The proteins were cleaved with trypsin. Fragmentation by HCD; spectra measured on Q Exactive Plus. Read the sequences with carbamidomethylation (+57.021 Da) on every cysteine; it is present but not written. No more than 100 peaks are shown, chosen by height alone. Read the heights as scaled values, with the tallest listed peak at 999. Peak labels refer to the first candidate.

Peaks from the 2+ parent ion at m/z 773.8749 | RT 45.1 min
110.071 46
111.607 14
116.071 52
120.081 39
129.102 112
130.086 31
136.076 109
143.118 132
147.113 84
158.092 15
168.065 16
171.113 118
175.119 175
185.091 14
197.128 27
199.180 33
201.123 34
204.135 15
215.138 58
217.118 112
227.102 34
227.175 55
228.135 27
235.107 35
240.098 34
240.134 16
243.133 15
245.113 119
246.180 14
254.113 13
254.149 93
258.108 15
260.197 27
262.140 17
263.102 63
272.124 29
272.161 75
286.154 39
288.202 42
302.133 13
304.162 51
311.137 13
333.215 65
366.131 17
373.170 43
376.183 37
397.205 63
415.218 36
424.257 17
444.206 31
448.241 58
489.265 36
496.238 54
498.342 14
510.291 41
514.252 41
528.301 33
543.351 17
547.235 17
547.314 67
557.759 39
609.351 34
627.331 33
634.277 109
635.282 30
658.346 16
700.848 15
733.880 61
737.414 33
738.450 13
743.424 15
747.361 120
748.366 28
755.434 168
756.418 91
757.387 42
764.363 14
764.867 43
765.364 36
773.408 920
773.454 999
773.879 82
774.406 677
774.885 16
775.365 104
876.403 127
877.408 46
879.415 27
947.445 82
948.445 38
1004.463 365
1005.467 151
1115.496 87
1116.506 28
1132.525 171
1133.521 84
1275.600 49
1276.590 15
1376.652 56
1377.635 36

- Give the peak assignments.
  175.119 → y1
304.162 → y2
634.277 → y5
747.361 → y6
876.403 → y7
947.445 → y8
1004.463 → y9
1132.525 → y10
171.113 → b2
272.161 → b3
415.218 → b4
158.092 → y1-NH3
286.154 → y2-H2O
1115.496 → y10-NH3
557.759 → y10-H2O²⁺
254.149 → b3-H2O
397.205 → b4-H2O
143.118 → a2
764.867 → precursor-H2O²⁺
201.123 → internal VT
215.138 → internal EL-CO
217.118 → internal TE(me)-CO
227.102 → internal TE(me)-H2O
240.098 → internal GAE-H2O
243.133 → internal EL
245.113 → internal TE(me)
254.113 → internal E(me)Q-H2O
258.108 → internal GAE
272.124 → internal E(me)Q
373.170 → internal TE(me)Q
444.206 → internal ELSN
635.282 → y5 iso1
748.366 → y6 iso1
765.364 → precursor-H2O²⁺ iso1
877.408 → y7 iso1
948.445 → y8 iso1
1005.467 → y9 iso1
1116.506 → y10-NH3 iso1
1133.521 → y10 iso1

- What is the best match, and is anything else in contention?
  AVTE(me)QGAELSNEER, good, 90%

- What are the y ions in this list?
  y1, y2, y5, y6, y7, y8, y9 and y10.

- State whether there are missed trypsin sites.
  None were missed.

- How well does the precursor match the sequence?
  A theoretical m/z of 773.8708 puts the error at +5.3 ppm.